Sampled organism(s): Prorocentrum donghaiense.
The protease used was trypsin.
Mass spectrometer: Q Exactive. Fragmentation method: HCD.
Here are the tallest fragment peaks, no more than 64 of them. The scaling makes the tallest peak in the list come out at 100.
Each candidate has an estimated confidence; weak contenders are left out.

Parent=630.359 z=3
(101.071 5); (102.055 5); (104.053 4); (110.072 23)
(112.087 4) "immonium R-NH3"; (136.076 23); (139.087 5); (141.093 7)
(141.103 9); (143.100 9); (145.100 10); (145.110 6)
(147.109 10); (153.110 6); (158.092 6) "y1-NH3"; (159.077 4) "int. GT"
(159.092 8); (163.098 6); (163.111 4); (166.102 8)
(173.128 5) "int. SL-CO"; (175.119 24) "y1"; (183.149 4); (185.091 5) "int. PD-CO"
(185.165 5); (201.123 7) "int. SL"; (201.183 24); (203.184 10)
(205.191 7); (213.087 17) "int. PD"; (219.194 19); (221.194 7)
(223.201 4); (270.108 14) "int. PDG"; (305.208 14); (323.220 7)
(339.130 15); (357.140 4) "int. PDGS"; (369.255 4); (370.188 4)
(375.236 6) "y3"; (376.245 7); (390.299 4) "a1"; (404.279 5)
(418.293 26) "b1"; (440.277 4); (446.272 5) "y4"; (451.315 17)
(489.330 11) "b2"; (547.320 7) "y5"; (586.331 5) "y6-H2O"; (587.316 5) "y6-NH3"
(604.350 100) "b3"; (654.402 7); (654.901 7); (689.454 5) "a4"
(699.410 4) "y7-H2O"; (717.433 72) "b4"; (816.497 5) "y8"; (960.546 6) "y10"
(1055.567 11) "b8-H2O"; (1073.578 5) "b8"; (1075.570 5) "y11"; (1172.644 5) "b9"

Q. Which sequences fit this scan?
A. (+304.21)-IADLPDGSVIGTASLR
Confidence in the match: 99%

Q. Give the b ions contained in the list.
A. b1, b2, b3, b4, b8 and b9.

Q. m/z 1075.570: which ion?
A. The ion y11 accounts for m/z 1075.570: the last 11 residues (DGSVIGTASLR), charge 1+.

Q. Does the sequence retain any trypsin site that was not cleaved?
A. No.